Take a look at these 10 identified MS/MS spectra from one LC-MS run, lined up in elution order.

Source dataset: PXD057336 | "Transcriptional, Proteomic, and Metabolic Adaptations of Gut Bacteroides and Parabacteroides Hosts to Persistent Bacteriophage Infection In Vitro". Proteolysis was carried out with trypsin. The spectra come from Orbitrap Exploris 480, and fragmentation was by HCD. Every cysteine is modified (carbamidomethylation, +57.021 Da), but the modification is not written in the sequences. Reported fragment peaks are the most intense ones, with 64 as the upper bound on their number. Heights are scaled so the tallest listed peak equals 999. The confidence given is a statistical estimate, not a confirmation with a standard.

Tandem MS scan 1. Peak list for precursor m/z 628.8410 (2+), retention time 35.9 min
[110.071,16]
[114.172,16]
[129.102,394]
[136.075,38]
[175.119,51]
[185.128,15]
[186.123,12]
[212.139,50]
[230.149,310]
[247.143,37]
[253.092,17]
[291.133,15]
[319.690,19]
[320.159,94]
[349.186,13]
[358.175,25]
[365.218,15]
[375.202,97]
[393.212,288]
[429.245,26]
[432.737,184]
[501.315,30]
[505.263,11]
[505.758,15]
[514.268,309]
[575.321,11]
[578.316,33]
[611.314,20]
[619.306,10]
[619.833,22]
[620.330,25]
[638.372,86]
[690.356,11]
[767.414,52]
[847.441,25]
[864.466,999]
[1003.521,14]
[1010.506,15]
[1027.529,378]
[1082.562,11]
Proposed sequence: TKYPEHNLVR (confidence 99%)
Mods: none
Backbone bonds with an ion: 7 of 9
Precursor neutral mass: 1255.667 Da
Fragment annotation:
imm(H): 110.071
imm(Y): 136.075
y1: 175.119
b2-H2O: 212.139
b2: 230.149
y5 2+: 319.690
a3: 365.218
b3-H2O: 375.202
b3: 393.212
y7 2+: 432.737
y4: 501.315
y8-H2O 2+: 505.263
y8-NH3 2+: 505.758
y8 2+: 514.268
y9 2+: 578.316
b5: 619.306
precursor-H2O 2+: 619.833
precursor-NH3 2+: 620.330
y5: 638.372
internal-PEHNLV: 690.356
y6: 767.414
y7-NH3: 847.441
y7: 864.466
y8-NH3: 1010.506
y8: 1027.529
b9: 1082.562

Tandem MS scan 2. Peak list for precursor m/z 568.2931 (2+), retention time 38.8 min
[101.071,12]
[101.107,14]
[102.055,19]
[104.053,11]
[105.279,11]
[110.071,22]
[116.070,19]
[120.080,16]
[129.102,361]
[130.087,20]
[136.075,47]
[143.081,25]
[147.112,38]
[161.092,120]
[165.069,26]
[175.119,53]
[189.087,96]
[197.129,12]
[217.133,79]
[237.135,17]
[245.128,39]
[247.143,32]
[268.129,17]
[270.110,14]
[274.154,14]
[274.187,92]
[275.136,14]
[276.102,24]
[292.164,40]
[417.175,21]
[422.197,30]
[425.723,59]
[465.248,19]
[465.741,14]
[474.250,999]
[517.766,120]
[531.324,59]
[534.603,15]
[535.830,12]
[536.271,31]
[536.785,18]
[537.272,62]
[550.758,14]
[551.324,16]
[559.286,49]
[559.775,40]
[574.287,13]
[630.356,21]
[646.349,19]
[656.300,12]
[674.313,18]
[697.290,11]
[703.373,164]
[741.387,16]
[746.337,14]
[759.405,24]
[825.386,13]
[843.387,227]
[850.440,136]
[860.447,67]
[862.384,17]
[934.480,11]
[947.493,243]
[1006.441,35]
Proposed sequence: TSPFGDKEVR (confidence 99%)
Mods: none
Backbone bonds with an ion: 8 of 9
Precursor neutral mass: 1134.572 Da
Fragment annotation:
imm(K): 101.107
imm(E): 102.055
imm(F): 120.080
a2: 161.092
y1: 175.119
b2: 189.087
internal-PF-CO: 217.133
internal-PF: 245.128
b3-H2O: 268.129
y2: 274.187
internal-PFGD: 417.175
y7 2+: 425.723
y8-H2O 2+: 465.248
y8-NH3 2+: 465.741
y8 2+: 474.250
y9 2+: 517.766
y4: 531.324
precursor-H2O 2+: 559.286
precursor-NH3 2+: 559.775
y5: 646.349
internal-PFGDKE: 674.313
y6: 703.373
y7: 850.440
b8: 862.384
y8: 947.493

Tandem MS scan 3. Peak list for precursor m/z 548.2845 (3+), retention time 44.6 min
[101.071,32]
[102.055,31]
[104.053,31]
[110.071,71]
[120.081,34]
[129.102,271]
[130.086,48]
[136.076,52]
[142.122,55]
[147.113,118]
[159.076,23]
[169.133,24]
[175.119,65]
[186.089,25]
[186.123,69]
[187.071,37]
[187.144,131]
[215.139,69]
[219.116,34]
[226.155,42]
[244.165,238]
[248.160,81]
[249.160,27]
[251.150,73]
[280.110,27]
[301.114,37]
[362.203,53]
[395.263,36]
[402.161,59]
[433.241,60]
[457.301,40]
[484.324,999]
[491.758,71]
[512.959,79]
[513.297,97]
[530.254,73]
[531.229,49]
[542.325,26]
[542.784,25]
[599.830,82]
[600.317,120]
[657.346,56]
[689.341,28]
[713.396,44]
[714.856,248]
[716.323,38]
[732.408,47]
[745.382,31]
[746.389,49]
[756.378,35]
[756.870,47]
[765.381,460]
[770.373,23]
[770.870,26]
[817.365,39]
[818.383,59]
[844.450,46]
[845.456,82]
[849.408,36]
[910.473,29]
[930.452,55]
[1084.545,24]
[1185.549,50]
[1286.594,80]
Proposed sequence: ITDDDRTIIGNGQPK (confidence 99%)
Mods: none
Backbone bonds with an ion: 9 of 14
Precursor neutral mass: 1641.832 Da
Fragment annotation:
imm(Q): 101.071
y1-H2O: 129.102
y1-NH3: 130.086
y1: 147.113
a2: 187.144
b2: 215.139
y2-H2O: 226.155
y2: 244.165
internal-RTII: 484.324
y11 2+: 599.830
y12 2+: 657.346
y7: 713.396
y13 2+: 714.856
b6: 716.323
y14-H2O 2+: 756.378
y14-NH3 2+: 756.870
y14 2+: 765.381
b7: 817.365
b8: 930.452

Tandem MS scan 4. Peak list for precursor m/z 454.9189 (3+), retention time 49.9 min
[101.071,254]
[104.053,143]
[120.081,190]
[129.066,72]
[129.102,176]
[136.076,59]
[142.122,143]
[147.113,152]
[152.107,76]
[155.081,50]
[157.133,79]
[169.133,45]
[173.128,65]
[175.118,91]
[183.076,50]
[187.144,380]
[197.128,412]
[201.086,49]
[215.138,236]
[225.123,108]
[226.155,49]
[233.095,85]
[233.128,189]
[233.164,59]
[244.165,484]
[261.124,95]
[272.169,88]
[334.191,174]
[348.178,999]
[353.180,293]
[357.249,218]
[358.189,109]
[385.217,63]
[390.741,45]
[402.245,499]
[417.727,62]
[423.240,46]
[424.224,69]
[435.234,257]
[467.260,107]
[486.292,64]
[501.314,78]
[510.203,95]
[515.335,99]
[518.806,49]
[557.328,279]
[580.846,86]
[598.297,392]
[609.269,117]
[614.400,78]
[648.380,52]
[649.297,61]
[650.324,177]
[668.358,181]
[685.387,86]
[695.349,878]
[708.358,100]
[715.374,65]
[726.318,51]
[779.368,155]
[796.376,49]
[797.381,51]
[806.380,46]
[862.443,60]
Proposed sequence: SDKRIDFVGGIR (confidence 90%)
Mods: none
Backbone bonds with an ion: 5 of 11
Precursor neutral mass: 1361.735 Da
Fragment annotation:
imm(F): 120.081
y1: 175.118
b6 2+: 358.189
y4-NH3: 385.217
y4: 402.245
y5: 501.314
y10 2+: 580.846
y6: 648.380
b6: 715.374
b7: 862.443

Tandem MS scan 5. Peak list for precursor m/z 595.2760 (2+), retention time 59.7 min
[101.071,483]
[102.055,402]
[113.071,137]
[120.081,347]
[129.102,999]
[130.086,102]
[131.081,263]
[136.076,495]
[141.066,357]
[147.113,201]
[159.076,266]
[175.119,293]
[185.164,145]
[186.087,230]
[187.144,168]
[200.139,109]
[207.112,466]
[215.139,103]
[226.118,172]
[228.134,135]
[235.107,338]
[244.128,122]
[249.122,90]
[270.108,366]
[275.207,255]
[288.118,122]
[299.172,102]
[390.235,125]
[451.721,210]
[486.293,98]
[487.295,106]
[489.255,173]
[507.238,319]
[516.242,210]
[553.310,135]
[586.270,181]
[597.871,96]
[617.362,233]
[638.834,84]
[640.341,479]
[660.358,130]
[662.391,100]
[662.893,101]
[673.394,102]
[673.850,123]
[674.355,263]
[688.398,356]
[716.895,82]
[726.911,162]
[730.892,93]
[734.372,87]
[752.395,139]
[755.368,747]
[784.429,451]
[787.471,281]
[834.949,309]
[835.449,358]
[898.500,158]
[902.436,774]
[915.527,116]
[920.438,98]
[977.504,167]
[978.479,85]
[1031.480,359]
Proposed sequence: SAESEGYYRK (confidence 90%)
Mods: none
Backbone bonds with an ion: 3 of 9
Precursor neutral mass: 1188.537 Da
Fragment annotation:
imm(E): 102.055
y1-H2O: 129.102
y1-NH3: 130.086
a2: 131.081
imm(Y): 136.076
b2-H2O: 141.066
y1: 147.113
b2: 159.076
b3-H2O: 270.108
b3: 288.118
y7 2+: 451.721
y8-H2O 2+: 507.238
y8 2+: 516.242
precursor-H2O 2+: 586.270
y7: 902.436
y8: 1031.480

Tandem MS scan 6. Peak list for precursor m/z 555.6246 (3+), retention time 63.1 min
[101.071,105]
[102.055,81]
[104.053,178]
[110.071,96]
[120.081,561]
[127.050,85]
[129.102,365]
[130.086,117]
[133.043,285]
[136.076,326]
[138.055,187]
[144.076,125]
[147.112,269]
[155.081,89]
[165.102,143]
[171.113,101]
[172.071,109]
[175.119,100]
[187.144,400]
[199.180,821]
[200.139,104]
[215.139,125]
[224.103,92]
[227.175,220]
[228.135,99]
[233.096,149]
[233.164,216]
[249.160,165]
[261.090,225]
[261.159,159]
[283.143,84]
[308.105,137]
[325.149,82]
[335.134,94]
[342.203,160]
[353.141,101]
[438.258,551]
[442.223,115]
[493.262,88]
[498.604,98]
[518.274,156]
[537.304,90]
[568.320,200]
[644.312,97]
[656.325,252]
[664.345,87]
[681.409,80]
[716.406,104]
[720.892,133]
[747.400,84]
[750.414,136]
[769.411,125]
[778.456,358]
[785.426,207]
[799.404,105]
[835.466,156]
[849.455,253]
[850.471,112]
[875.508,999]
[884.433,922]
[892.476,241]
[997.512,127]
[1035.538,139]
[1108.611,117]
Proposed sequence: NGPTLFCPPIGHVQK (confidence 99%)
Mods: only the fixed ones
Backbone bonds with an ion: 7 of 14
Precursor neutral mass: 1663.852 Da
Fragment annotation:
imm(Q): 101.071
imm(H): 110.071
imm(F): 120.081
y1-H2O: 129.102
y1-NH3: 130.086
imm(C(cam)): 133.043
a2: 144.076
y1: 147.112
b2: 172.071
b4-NH3: 353.141
y8 2+: 438.258
y13 3+: 498.604
y9 2+: 518.274
y5: 568.320
y6: 681.409
y13 2+: 747.400
y7: 778.456
y8: 875.508
y9: 1035.538

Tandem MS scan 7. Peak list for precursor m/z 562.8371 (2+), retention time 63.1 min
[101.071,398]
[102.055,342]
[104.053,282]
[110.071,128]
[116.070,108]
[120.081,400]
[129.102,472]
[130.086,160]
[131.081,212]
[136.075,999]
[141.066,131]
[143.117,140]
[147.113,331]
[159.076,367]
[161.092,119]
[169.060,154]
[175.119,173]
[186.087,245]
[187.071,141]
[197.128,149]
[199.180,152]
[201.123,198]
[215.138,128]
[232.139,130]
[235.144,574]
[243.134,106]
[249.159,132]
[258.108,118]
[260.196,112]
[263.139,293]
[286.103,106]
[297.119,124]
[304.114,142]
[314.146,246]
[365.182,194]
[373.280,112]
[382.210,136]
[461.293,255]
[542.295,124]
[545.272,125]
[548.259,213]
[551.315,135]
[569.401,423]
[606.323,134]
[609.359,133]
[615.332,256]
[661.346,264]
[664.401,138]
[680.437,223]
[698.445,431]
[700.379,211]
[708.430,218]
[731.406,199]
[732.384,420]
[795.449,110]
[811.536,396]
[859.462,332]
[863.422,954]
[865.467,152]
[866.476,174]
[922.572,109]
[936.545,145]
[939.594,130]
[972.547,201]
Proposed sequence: ANQIEPVLLK (confidence 99%)
Mods: none
Backbone bonds with an ion: 7 of 9
Precursor neutral mass: 1123.660 Da
Fragment annotation:
imm(Q): 101.071
imm(E): 102.055
y1-H2O: 129.102
y1-NH3: 130.086
y1: 147.113
b2-NH3: 169.060
b2: 186.087
y2: 260.196
b3-NH3: 297.119
b3: 314.146
y3: 373.280
y8-H2O 2+: 461.293
y5: 569.401
y6-H2O: 680.437
y6: 698.445
y7: 811.536
b8: 865.467
y8: 939.594
Further peaks fit a co-eluting peptide: STDIVYTVVK [z=2] - b3 304.114, y5 609.359, y6 708.430, y8 936.545

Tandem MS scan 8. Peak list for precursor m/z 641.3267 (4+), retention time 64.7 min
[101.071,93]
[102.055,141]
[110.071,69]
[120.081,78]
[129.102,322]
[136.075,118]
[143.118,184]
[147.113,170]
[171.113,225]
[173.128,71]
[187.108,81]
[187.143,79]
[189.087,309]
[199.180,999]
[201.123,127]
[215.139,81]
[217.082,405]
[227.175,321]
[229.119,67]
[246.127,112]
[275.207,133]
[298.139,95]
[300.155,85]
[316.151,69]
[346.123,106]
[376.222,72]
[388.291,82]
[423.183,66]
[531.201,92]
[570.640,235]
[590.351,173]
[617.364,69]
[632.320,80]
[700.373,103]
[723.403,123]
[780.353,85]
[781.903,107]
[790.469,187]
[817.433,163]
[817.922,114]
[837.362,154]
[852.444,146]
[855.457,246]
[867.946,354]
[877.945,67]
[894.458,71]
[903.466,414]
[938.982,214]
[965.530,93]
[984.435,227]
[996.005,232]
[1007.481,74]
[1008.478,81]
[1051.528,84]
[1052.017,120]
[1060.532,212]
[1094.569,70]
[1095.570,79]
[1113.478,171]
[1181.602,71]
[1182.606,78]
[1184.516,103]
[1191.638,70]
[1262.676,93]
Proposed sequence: IISEENAATAYHACLQSISDIKK (confidence 99%)
Mods: only the fixed ones
Backbone bonds with an ion: 15 of 22
Precursor neutral mass: 2561.278 Da
Fragment annotation:
imm(Q): 101.071
imm(E): 102.055
imm(H): 110.071
y1-H2O: 129.102
imm(Y): 136.075
y1: 147.113
internal-IS-CO: 173.128
internal-SE-CO: 189.087
a2: 199.180
internal-IS: 201.123
internal-SE: 217.082
b2: 227.175
internal-DI: 229.119
y2: 275.207
internal-SEE: 346.123
y3: 388.291
y5: 590.351
y12 2+: 700.373
y13 2+: 781.903
y7: 790.469
y15 2+: 867.946
y16-H2O 2+: 894.458
y16 2+: 903.466
y17 2+: 938.982
y18 2+: 996.005
y19-H2O 2+: 1051.528
y19-NH3 2+: 1052.017
y19 2+: 1060.532
y10: 1191.638
y11: 1262.676
Further peaks fit a co-eluting peptide: VSELETFVTQK [z=2] - b2 187.108, b3 316.151, y6 723.403, y7 852.444, y8 965.530, y9 1094.569, y10 1181.602

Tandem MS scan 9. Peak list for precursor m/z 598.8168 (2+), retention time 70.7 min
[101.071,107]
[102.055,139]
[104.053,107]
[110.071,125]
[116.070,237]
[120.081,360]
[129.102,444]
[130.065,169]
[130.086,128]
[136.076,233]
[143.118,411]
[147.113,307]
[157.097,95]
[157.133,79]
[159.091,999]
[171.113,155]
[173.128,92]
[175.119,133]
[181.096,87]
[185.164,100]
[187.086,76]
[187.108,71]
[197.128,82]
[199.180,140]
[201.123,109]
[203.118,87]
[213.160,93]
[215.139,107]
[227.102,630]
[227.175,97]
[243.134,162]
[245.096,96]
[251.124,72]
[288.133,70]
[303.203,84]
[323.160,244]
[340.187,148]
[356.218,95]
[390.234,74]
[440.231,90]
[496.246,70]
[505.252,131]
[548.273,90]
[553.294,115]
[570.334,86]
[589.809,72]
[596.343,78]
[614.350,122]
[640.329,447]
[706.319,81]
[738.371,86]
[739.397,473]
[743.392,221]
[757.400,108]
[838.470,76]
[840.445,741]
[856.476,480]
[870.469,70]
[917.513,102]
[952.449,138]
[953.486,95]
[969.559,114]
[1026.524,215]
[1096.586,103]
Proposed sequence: GLWTVSYSGVK (confidence 99%)
Mods: none
Backbone bonds with an ion: 8 of 10
Precursor neutral mass: 1195.619 Da
Fragment annotation:
y1-H2O: 129.102
y1-NH3: 130.086
imm(Y): 136.076
a2: 143.118
y1: 147.113
internal-GV: 157.097
imm(W): 159.091
b2: 171.113
internal-TV-CO: 173.128
internal-VS: 187.108
internal-TV: 201.123
internal-WT: 288.133
y3: 303.203
y4: 390.234
b4-H2O: 440.231
y9-NH3 2+: 505.252
y5: 553.294
precursor-H2O 2+: 589.809
y6: 640.329
y7: 739.397
y8: 840.445
y9: 1026.524

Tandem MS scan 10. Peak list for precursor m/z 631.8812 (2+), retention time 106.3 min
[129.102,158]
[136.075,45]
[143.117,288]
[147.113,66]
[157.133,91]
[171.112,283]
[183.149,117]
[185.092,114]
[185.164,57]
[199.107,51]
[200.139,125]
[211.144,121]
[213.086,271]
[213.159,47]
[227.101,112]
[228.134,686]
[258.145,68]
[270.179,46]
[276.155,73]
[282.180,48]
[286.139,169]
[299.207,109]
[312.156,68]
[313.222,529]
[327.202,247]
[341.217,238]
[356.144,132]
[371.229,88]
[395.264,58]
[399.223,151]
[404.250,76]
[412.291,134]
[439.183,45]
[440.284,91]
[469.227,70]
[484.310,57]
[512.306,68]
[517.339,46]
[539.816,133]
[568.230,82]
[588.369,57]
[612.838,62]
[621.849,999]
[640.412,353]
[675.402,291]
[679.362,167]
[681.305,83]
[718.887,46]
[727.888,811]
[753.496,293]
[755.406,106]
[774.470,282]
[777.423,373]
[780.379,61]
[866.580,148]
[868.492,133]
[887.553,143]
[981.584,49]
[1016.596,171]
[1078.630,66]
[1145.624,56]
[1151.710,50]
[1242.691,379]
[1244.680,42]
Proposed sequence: ALPLLFVSQFK (confidence 90%)
Mods: none
Backbone bonds with an ion: 5 of 10
Precursor neutral mass: 1261.748 Da
Fragment annotation:
y1-H2O: 129.102
y1: 147.113
a2: 157.133
b3: 282.180
b4: 395.264
y9 2+: 539.816
y6: 755.406
y7: 868.492
y8: 981.584
y9: 1078.630
Further peaks fit a co-eluting peptide: LGGIVPDPEEIVSALKEK [z=3] - b2 171.112, b3 228.134, y2 276.155, b4 341.217, y3 404.250, b5 440.284, y5 588.369, y6 675.402, y7 774.470, y8 887.553, y9 1016.596, y11 1242.691